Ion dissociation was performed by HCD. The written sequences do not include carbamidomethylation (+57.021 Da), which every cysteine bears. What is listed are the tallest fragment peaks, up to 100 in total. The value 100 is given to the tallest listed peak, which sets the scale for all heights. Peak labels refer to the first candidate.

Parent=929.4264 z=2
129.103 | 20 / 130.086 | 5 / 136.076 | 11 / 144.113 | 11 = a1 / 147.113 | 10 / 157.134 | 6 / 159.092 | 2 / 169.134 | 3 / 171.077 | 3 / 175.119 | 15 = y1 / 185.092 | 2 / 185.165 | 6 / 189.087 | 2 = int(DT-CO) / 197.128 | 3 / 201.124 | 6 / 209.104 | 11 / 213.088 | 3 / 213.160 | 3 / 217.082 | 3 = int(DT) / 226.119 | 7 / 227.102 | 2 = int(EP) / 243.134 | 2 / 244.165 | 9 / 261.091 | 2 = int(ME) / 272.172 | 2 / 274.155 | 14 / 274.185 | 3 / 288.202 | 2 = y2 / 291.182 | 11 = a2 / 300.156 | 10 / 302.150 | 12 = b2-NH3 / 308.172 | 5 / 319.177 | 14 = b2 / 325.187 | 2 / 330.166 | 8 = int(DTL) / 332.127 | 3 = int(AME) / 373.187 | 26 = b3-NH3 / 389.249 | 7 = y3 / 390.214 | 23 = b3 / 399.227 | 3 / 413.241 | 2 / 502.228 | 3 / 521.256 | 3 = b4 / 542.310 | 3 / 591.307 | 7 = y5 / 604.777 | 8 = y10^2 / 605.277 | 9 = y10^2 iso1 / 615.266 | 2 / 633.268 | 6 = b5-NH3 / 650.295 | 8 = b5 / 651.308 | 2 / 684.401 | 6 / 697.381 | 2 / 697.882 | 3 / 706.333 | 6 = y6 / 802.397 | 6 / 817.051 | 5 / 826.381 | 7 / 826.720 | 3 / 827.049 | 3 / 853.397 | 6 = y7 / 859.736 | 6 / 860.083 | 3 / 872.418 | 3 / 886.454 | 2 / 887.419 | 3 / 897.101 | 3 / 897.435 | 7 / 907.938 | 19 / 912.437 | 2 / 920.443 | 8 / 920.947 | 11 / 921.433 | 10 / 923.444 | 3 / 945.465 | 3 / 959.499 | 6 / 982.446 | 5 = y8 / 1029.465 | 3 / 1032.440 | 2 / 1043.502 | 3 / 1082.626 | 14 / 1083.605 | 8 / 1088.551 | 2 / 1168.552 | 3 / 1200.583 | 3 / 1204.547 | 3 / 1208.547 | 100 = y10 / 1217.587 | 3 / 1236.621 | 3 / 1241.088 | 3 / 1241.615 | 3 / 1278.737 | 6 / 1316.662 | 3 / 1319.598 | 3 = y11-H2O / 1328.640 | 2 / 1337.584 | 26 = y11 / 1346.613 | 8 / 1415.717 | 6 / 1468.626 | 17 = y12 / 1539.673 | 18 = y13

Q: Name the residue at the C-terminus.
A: R = arginine.

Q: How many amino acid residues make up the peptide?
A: 15 residues in total.

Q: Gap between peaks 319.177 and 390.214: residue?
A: Spacing 71.037 -> alanine (A), residue mass 71.037.

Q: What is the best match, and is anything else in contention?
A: (carb)-KFAMEPEEFDSDTLR [95%]; alternatively K(carb)FAMEPEEFDSDTLR [5%]
The fragments leave the site open.

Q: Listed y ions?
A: y1, y2, y3, y5, y6, y7, y8, y10, y11, y12 and y13.